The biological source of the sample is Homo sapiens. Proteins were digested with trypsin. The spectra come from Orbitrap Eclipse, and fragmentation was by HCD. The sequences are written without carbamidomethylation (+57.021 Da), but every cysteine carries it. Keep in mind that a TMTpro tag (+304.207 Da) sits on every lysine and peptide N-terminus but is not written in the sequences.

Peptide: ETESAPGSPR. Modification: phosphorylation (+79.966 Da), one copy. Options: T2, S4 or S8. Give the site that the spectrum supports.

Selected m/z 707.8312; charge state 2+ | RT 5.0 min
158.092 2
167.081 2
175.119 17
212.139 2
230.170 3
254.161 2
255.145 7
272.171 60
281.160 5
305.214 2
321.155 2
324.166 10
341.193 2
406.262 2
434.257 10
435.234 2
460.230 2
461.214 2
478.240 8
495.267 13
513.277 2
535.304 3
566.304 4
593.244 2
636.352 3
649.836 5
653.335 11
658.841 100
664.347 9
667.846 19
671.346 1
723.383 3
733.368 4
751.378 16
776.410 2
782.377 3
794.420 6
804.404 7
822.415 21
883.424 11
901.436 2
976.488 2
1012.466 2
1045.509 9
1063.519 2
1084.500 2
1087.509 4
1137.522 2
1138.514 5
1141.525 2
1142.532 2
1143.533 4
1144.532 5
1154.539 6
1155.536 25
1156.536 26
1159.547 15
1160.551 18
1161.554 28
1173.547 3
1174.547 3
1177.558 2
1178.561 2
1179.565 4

Compatible with y5 at 593.244, b4 at 751.378 and b5 at 822.415: S8. Not compatible: S4. A fit to b3 at 664.347, b4 at 751.378 and b5 at 822.415 is obtained with S8 and not with T2. Modified at S8: ETESAPGS(+79.97)PR.

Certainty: confident, 99%
Marked peaks: 158.092 (y1-NH3); 175.119 (y1); 254.161 (y2-H2O); 255.145 (y2-NH3); 272.171 (y2); 305.214 (whole tag); 341.193 (y3-H3PO4); 406.262 (a1); 434.257 (b1); 495.267 (y5-H3PO4); 535.304 (b2); 566.304 (y6-H3PO4); 593.244 (y5); 636.352 (a3); 653.335 (y7-H3PO4); 658.841 (p-H3PO4++); 664.347 (b3); 723.383 (a4); 733.368 (b4-H2O); 751.378 (b4); 782.377 (y8-H3PO4); 794.420 (a5); 804.404 (b5-H2O); 822.415 (b5); 883.424 (y9-H3PO4); 976.488 (b7); 1045.509 (b8-H3PO4)